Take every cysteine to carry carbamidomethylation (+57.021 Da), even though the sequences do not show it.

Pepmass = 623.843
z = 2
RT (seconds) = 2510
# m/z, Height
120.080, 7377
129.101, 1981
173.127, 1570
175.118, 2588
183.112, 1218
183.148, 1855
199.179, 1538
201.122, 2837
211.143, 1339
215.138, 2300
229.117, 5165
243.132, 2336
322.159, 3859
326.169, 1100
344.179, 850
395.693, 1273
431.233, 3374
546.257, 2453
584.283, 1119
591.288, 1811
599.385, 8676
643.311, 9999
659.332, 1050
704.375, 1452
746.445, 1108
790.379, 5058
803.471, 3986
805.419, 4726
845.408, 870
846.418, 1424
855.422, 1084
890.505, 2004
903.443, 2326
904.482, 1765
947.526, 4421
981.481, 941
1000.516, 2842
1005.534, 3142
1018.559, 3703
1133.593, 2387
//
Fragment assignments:
120.08 → immonium F
175.12 → y1
201.12 → a2
229.12 → b2
599.39 → y5
746.45 → y6
803.47 → y7
890.51 → y8
947.53 → y9
1018.56 → y10
1133.59 → y11
Rank 1: LDAGSGFPTLLR
Match confidence: 99%
Next best: nothing close
PTMs: none | Elemental formula: C56H91N15O17 | Theoretical neutral mass: 1245.6717 Da | Cleavages seen: 8 of 11 | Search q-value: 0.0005 | Measured neutral mass: 1245.671 Da

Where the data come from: The peptides come from proteins digested with trypsin. Fragmentation was carried out by HCD, with Orbitrap Exploris 480 as the instrument.